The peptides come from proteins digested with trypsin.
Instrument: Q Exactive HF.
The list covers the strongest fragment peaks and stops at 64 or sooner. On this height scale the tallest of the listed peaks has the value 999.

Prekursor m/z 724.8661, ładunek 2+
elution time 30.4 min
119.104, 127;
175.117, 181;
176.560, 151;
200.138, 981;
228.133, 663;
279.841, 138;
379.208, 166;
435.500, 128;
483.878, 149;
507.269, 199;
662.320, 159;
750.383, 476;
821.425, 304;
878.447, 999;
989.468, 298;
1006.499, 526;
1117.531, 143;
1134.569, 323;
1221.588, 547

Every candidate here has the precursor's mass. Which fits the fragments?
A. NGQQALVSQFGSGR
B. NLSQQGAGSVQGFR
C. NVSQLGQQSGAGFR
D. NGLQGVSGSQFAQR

The answer is B. For the b and y ions, the match counts are 1 for A, 10 for B, 3 for C and 1 for D.

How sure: 0.99
Peaks accounted for:
- 175.12: y1
- 200.14: a2
- 228.13: b2
- 379.21: y3
- 507.27: y4
- 750.38: y7
- 821.43: y8
- 878.45: y9
- 989.47: y10-17
- 1006.50: y10
- 1117.53: y11-17
- 1134.57: y11
- 1221.59: y12